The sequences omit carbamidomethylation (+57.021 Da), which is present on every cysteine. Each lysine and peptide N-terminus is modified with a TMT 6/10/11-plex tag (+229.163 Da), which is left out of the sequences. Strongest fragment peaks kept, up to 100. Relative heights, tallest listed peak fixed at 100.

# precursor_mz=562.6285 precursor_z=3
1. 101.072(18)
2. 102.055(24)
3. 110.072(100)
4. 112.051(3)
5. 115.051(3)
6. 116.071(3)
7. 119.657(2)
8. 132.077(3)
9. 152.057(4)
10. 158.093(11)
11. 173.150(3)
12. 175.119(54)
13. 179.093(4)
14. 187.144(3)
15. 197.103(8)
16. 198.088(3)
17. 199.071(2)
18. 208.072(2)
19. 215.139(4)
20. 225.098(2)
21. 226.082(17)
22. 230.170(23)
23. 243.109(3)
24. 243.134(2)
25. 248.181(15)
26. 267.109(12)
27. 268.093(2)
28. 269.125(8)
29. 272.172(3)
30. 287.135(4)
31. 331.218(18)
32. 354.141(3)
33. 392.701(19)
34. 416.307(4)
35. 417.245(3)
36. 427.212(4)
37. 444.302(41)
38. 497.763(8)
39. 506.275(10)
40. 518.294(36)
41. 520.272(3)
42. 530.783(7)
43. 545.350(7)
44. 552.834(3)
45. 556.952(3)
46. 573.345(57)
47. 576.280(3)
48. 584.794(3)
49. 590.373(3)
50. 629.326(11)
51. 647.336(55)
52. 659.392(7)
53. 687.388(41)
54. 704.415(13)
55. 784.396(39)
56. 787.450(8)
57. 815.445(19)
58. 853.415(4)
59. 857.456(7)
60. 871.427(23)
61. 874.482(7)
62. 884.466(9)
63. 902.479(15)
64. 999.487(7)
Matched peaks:
Imm-Q: 101.072
Imm-E: 102.055
Imm-H: 110.072
y(1)-NH3: 158.093
y(1): 175.119
internal TL-CO: 187.144
internal SH-CO: 197.103
internal TL: 215.139
internal SH: 225.098
cleaved tag: 230.170
internal NQ: 243.109
internal LE: 243.134
internal HE: 267.109
y(2)-NH3: 287.135
b(1): 331.218
internal SHE: 354.141
y(6)++: 392.701
a(2): 416.307
y(3): 417.245
y(7)-H2O++: 427.212
b(2): 444.302
y(4): 518.294
b(7)++: 520.272
a(3): 545.350
precursor-NH3+++: 556.952
b(3): 573.345
b(8)-NH3++: 576.280
b(8)++: 584.794
y(5)-H2O: 629.326
y(5): 647.336
a(4): 659.392
b(4): 687.388
y(6): 784.396
a(5): 787.450
b(5): 815.445
y(7)-H2O: 853.415
y(7): 871.427
a(6): 874.482
b(6)-H2O: 884.466
b(6): 902.479
y(8): 999.487
Call: TLENQSHETLER (99%)
Formula: C67[13C]4H117N20[15N]O26
Error: +3.2 ppm
From protein: Nestin (NES, P48681)
Organism: Homo sapiens
Order taken from the database: L10-E11

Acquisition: Derived from Homo sapiens. Enzyme used for proteolysis: trypsin. MS/MS fragmentation: HCD.